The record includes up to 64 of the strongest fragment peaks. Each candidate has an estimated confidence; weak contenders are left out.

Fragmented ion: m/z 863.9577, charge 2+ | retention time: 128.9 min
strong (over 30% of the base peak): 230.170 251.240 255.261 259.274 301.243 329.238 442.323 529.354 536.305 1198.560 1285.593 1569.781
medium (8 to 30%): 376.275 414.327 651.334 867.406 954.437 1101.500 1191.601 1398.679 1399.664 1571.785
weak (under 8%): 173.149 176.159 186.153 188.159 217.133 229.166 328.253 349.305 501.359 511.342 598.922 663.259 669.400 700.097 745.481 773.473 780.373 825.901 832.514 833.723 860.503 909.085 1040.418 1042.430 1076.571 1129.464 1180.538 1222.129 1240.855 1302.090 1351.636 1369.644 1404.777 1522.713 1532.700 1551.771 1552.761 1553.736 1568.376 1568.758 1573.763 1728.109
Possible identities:
- (tmt)-VLSPFSSEDC(cam)K(tmt) - 99%
Mods: a TMT 6/10/11-plex tag on the N-terminus, carbamidomethylation on C10 and a TMT 6/10/11-plex tag on K11
Elemental formula: C70[13C]8H125N15[15N]2O24S
Bonds covered: 10 of 10
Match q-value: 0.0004
Organism: Mytilus galloprovincialis
Precursor neutral mass: 1725.901 Da
Ion assignments: 230.170 = tag ion; 301.243 = a1; 329.238 = b1; 376.275 = y1; 414.327 = a2; 442.323 = b2; 501.359 = a3; 511.342 = b3-H2O; 529.354 = b3; 536.305 = y2; 651.334 = y3; 663.259 = internal PFSSED; 745.481 = a5; 773.473 = b5; 780.373 = y4; 832.514 = a6; 860.503 = b6; 867.406 = y5; 954.437 = y6; 1076.571 = b8; 1101.500 = y7; 1180.538 = y8-H2O; 1191.601 = b9; 1198.560 = y8; 1285.593 = y9; 1351.636 = b10; 1398.679 = y10

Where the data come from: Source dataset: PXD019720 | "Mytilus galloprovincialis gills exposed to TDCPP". This one is from Mytilus galloprovincialis. Recorded for this sample: run type: fraction series; material: gills; mixed conditions: control, solvent control (acetone) and TDCPP 10 µg/L at 7 and 28 days; extract: high pH reversed-phase peptide fraction; fraction: fraction 5. Digestion protease: trypsin. The experiment used LTQ Orbitrap Elite as its mass spectrometer.